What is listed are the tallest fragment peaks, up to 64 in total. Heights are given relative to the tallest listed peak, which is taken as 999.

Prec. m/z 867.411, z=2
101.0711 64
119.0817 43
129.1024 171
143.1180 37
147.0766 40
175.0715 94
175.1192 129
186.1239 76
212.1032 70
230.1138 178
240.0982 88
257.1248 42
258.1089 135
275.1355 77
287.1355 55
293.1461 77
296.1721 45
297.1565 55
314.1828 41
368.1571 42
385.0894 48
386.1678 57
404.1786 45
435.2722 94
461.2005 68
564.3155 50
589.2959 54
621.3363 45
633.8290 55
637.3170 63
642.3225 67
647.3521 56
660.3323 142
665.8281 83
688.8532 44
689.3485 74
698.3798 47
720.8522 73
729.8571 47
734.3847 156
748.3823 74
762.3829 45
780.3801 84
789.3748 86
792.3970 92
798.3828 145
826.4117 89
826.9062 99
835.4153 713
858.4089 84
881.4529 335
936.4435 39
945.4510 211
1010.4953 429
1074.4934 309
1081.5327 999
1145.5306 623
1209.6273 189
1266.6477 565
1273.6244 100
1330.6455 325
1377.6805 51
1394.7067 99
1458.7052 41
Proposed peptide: SSTQGKAEFSM(ox)EFLR
ID confidence: almost certain, 99%
Runners-up: n/a
Calculated monoisotopic mass: 1732.8090 Da; Share of listed intensity explained: 80%; Cleavages seen: 11 of 14; Residues the ladder does not order: S10-M11, F13-L14
What each peak is: 101.0711 -> Q immonium | 147.0766 -> a2 | 175.0715 -> b2 | 175.1192 -> y1 | 258.1089 -> b3-H2O | 287.1355 -> int. TQG | 314.1828 -> int. QGK | 386.1678 -> b4-H2O | 404.1786 -> b4 | 435.2722 -> y3 | 461.2005 -> b5 | 564.3155 -> y4 | 589.2959 -> b6 | 633.8290 -> y11-CH4SO(2+) | 637.3170 -> y10(2+) | 642.3225 -> b7-H2O | 647.3521 -> y5-CH4SO | 660.3323 -> b7 | 665.8281 -> y11(2+) | 720.8522 -> y12-H2O(2+) | 729.8571 -> y12(2+) | 734.3847 -> y6-CH4SO | 789.3748 -> b8 | 798.3828 -> y6 | 835.4153 -> precursor-CH4SO(2+) | 858.4089 -> precursor-H2O(2+) | 881.4529 -> y7-CH4SO | 936.4435 -> b9 | 945.4510 -> y7 | 1010.4953 -> y8-CH4SO | 1074.4934 -> y8 | 1081.5327 -> y9-CH4SO | 1145.5306 -> y9 | 1209.6273 -> y10-CH4SO | 1266.6477 -> y11-CH4SO | 1273.6244 -> y10 | 1330.6455 -> y11 | 1394.7067 -> y12-CH4SO | 1458.7052 -> y12

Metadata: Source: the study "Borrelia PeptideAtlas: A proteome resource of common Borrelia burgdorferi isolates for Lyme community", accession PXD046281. The sample material stems from Borreliella burgdorferi. Sample details: run type: fraction series; strain: B31-5A4; extract: total proteome, high pH reversed-phase fractionation; fraction: fraction 4.